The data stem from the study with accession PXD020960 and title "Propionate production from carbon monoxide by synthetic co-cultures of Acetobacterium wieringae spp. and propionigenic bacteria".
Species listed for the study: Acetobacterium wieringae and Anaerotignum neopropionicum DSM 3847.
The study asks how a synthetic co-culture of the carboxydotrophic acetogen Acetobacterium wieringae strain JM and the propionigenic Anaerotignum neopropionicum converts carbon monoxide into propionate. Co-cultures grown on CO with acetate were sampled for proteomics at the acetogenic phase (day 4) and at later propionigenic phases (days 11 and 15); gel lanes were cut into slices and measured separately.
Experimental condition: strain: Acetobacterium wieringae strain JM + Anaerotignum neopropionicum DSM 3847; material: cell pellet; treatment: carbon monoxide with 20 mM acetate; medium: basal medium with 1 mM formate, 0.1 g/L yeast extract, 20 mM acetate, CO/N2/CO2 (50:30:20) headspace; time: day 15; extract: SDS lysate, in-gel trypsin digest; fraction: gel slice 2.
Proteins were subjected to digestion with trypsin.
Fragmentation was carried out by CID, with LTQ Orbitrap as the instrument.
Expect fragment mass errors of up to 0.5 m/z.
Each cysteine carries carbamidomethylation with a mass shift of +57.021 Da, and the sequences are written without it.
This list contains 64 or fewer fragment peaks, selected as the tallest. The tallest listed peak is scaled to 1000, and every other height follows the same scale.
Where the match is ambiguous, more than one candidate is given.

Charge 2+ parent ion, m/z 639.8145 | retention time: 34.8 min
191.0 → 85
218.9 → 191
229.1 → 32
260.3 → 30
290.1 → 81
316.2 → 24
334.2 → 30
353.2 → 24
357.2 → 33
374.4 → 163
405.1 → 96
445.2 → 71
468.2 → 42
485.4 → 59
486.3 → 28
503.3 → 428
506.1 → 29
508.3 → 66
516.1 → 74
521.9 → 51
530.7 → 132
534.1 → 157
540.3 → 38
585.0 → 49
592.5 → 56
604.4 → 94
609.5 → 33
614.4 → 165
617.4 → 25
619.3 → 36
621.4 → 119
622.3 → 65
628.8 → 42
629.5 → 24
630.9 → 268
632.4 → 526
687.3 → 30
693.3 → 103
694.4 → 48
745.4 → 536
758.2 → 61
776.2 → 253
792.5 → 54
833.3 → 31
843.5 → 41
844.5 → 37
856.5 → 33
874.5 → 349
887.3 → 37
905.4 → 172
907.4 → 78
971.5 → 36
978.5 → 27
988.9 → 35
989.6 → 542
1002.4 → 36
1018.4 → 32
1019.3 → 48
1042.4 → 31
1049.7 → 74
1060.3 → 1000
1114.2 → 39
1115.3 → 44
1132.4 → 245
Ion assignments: 191.0 is a2; 218.9 is b2; 260.3 is y2; 290.1 is b3; 357.2 is y3-NH3; 374.4 is y3; 405.1 is b4; 503.3 is y4; 530.7 is y9^2; 534.1 is b5; 604.4 is y10^2; 614.4 is y5-H2O; 619.3 is a6; 630.9 is parent-H2O^2; 632.4 is y5; 745.4 is y6; 758.2 is b7-H2O; 776.2 is b7; 856.5 is y7-H2O; 874.5 is y7; 887.3 is b8-H2O; 905.4 is b8; 971.5 is y8-H2O; 989.6 is y8; 1002.4 is b9-NH3; 1019.3 is b9; 1042.4 is y9-H2O; 1060.3 is y9; 1132.4 is b10
Candidate: AFADELEENLK (confidence 99%)
Formula: C56H87N13O21 | Calculated mass: 1277.6139 Da | Mass error: +0.4 ppm | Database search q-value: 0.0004 | Organism: Anaerotignum neopropionicum | Observed mass: 1277.614 Da